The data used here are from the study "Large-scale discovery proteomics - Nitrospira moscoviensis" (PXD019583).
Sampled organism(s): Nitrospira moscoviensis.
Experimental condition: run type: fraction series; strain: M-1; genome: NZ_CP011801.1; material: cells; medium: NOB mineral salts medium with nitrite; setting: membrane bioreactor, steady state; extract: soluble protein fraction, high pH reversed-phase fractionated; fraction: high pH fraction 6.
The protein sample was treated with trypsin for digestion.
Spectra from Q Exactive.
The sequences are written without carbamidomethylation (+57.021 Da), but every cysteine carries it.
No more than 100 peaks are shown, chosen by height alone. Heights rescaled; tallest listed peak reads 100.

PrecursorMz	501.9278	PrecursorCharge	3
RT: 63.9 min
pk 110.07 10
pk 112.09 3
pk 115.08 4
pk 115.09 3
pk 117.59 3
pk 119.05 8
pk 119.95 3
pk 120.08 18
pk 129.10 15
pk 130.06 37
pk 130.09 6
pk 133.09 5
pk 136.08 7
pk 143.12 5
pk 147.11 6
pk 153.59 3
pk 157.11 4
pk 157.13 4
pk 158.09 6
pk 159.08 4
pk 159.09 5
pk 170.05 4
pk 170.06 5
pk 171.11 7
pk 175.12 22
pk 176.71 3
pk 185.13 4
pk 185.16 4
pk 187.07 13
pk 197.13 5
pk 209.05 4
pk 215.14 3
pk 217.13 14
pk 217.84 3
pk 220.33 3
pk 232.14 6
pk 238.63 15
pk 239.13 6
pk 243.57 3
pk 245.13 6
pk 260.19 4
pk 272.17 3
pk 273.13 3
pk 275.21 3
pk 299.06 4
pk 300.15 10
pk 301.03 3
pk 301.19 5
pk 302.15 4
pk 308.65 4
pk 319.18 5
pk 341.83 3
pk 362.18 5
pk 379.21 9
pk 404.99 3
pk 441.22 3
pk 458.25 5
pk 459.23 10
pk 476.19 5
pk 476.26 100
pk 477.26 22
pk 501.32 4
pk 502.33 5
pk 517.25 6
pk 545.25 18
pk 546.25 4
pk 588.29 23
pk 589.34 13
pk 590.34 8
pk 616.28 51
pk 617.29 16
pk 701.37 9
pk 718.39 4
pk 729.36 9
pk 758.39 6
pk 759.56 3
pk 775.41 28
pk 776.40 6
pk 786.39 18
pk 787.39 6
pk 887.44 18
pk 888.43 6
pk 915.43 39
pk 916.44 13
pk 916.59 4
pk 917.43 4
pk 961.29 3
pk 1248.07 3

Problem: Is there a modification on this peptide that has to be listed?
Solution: No.

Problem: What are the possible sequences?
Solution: RGEMAALGEIPFGR
Match confidence: 99%
Close rivals: none found

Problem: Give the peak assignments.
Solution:
175.12,y1
232.14,y2
379.21,y3
476.26,y4
238.63,y4++
589.34,y5
718.39,y6
775.41,y7
545.25,b5
273.13,b5++
616.28,b6
308.65,b6++
729.36,b7
786.39,b8
915.43,b9
157.11,y1-H2O
158.09,y1-NH3
362.18,y3-NH3
458.25,y4-H2O
459.23,y4-NH3
701.37,y6-NH3
758.39,y7-NH3
588.29,a6
887.44,a9
143.12,int LG-CO
157.13,int AL-CO
159.08,int GE-CO
171.11,int LG
185.13,int AL
187.07,int GE
217.13,int PF-CO
245.13,int PF
300.15,int LGE
302.15,int PFG
112.09,imm R-NH3
120.08,imm F
239.13,y4++ isotope
477.26,y4 isotope
546.25,b5 isotope
590.34,y5 isotope
617.29,b6 isotope
787.39,b8 isotope
888.43,a9 isotope
916.44,b9 isotope

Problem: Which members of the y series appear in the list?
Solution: y1, y2, y3, y4, y5, y6 and y7.